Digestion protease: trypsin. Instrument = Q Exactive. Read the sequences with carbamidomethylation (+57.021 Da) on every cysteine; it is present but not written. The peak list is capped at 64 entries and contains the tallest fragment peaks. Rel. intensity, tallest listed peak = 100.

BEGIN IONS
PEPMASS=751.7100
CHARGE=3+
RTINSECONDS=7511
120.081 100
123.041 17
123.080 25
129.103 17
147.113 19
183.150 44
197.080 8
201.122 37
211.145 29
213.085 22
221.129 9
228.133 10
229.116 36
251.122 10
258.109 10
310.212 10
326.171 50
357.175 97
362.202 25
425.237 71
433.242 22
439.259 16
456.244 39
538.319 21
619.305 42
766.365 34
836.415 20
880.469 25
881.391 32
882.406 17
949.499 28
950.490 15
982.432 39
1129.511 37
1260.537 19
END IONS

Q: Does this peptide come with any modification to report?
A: None.

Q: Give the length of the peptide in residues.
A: It has 20 residues.

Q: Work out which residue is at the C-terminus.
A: Lysine, symbol K.

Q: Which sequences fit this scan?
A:
  VEQVPIVDIMFTDFGEASQK, probability 99%

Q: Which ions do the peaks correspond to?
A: 120.081: F immonium | 129.103: y1-H2O | 147.113: y1 | 183.150: int. PI-CO | 201.122: a2 | 211.145: int. PI | 228.133: int. QV | 229.116: b2 | 258.109: int. EQ | 310.212: int. VPI | 357.175: b3 | 362.202: y3 | 425.237: int. PIVD | 433.242: y4 | 456.244: b4 | 538.319: int. PIVDI | 619.305: y6 | 766.365: y7 | 880.469: b8 | 881.391: y8 | 982.432: y9 | 1129.511: y10 | 1260.537: y11